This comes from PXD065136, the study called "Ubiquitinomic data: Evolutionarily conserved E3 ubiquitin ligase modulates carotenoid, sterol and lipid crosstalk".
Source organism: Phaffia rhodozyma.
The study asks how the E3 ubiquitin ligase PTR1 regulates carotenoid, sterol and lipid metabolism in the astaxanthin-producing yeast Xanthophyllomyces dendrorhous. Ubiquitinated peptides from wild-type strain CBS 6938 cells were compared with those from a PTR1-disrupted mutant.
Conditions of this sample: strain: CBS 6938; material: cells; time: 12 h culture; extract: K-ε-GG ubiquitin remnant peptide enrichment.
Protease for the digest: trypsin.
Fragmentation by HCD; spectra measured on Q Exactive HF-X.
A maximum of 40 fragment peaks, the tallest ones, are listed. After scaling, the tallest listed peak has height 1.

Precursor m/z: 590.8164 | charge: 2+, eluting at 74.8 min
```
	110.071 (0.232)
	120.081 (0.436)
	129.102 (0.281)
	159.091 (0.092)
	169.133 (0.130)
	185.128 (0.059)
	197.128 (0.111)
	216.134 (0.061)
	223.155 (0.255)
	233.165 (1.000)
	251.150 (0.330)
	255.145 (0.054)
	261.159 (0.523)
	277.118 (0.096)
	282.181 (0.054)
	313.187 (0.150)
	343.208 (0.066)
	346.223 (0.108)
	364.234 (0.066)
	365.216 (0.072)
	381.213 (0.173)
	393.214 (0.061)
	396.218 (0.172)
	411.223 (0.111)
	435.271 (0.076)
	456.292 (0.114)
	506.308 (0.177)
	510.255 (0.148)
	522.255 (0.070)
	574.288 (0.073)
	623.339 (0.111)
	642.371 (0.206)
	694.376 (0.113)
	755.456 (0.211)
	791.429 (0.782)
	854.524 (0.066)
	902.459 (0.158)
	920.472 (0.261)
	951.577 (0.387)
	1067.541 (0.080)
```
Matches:
1. LFEPALEYAK - 0.99
Mods: none | Molecular formula: C57H85N11O16 | Bond coverage: 7 of 9 | Protein match: Transaldolase (A0A0F7SQE1) | Protein's organism: Phaffia rhodozyma | Stretches of unproven order: Y8-K10
Ion assignments:
| m/z | ion |
|---|---|
| 233.165 | a2 |
| 791.429 | y7 |
| 261.159 | b2 |
| 120.081 | imm(F) |
| 129.102 | y1-H2O |
| 920.472 | y8 |
| 381.213 | y3 |
| 396.218 | y7(2+) |
| 902.459 | y8-H2O |
| 510.255 | y4 |
| 694.376 | y6 |
| 623.339 | y5 |
| 411.223 | internal-EPAL |
| 277.118 | internal-FE |
| 1067.541 | y9 |
| 574.288 | internal-PALEY |
| 185.128 | internal-AL |
| 282.181 | internal-PAL |
Probable second peptide in the scan: HLIAAPSKPVLWIAPR, charge 3, m/z 590.36; its peaks: b2 251.150, y3 343.208, b3 364.234, b4 435.271, y4 456.292, b5 506.308, y5 642.371, y6 755.456, y7 854.524, y8 951.577